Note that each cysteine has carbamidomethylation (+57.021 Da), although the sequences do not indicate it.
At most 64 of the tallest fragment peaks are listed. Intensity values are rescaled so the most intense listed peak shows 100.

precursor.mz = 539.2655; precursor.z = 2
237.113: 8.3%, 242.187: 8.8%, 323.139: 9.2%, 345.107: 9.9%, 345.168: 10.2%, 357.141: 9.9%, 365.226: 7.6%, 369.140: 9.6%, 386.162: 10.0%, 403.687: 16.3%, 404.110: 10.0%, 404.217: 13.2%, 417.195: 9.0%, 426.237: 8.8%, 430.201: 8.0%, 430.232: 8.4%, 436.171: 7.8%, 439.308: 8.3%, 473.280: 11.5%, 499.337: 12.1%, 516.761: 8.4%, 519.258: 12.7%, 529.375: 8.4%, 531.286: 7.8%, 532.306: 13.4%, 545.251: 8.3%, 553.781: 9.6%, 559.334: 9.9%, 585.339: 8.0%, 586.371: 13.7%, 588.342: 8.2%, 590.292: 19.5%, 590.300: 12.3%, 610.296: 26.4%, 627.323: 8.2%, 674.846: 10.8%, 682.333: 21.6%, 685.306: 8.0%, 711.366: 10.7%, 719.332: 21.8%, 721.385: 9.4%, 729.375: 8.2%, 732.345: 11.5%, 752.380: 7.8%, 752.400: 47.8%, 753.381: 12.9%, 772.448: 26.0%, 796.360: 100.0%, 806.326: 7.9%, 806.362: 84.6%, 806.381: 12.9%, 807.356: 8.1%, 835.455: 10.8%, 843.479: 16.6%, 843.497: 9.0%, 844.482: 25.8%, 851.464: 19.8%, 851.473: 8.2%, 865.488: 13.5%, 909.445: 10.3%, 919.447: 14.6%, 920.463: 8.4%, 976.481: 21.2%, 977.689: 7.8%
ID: TGLSEADWAK
Probability correct: 99%
PTMs: none
Chemical formula: C47H72N12O17
Calculated monoisotopic mass: 1076.5138 Da
Explained intensity: 20%
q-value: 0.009
Protein: Ribulose bisphosphate carboxylase large chain (NEF87_003640, A0ABY6HV16)
Protein positions: 217-226
Taxon: Candidatus Lokiarchaeum
Fragment ions:
237.113: 8.3% <n/a>, 242.187: 8.8% <n/a>, 323.139: 9.2% <n/a>, 345.107: 9.9% <n/a>, 345.168: 10.2% <n/a>, 357.141: 9.9% <n/a>, 365.226: 7.6% <n/a>, 369.140: 9.6% <n/a>, 386.162: 10.0% <n/a>, 403.687: 16.3% <y7 2+>, 404.110: 10.0% <n/a>, 404.217: 13.2% <n/a>, 417.195: 9.0% <n/a>, 426.237: 8.8% <n/a>, 430.201: 8.0% <n/a>, 430.232: 8.4% <n/a>, 436.171: 7.8% <n/a>, 439.308: 8.3% <n/a>, 473.280: 11.5% <n/a>, 499.337: 12.1% <n/a>, 516.761: 8.4% <n/a>, 519.258: 12.7% <y4>, 529.375: 8.4% <n/a>, 531.286: 7.8% <n/a>, 532.306: 13.4% <n/a>, 545.251: 8.3% <n/a>, 553.781: 9.6% <n/a>, 559.334: 9.9% <n/a>, 585.339: 8.0% <n/a>, 586.371: 13.7% <n/a>, 588.342: 8.2% <n/a>, 590.292: 19.5% <y5>, 590.300: 12.3% <n/a>, 610.296: 26.4% <n/a>, 627.323: 8.2% <n/a>, 674.846: 10.8% <n/a>, 682.333: 21.6% <n/a>, 685.306: 8.0% <n/a>, 711.366: 10.7% <n/a>, 719.332: 21.8% <y6>, 721.385: 9.4% <n/a>, 729.375: 8.2% <n/a>, 732.345: 11.5% <n/a>, 752.380: 7.8% <n/a>, 752.400: 47.8% <n/a>, 753.381: 12.9% <n/a>, 772.448: 26.0% <n/a>, 796.360: 100.0% <n/a>, 806.326: 7.9% <n/a>, 806.362: 84.6% <y7>, 806.381: 12.9% <n/a>, 807.356: 8.1% <n/a>, 835.455: 10.8% <n/a>, 843.479: 16.6% <n/a>, 843.497: 9.0% <n/a>, 844.482: 25.8% <n/a>, 851.464: 19.8% <n/a>, 851.473: 8.2% <n/a>, 865.488: 13.5% <n/a>, 909.445: 10.3% <n/a>, 919.447: 14.6% <y8>, 920.463: 8.4% <n/a>, 976.481: 21.2% <y9>, 977.689: 7.8% <n/a>

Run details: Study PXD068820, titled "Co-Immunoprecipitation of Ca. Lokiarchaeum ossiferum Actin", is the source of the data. Sample from Candidatus Lokiarchaeum ossiferum. The sample: material: formaldehyde-crosslinked cell lysate; treatment: IgG beads (control); extract: immunoprecipitation, on-bead digest. Protein cleavage by trypsin. The measurements were made on timsTOF HT.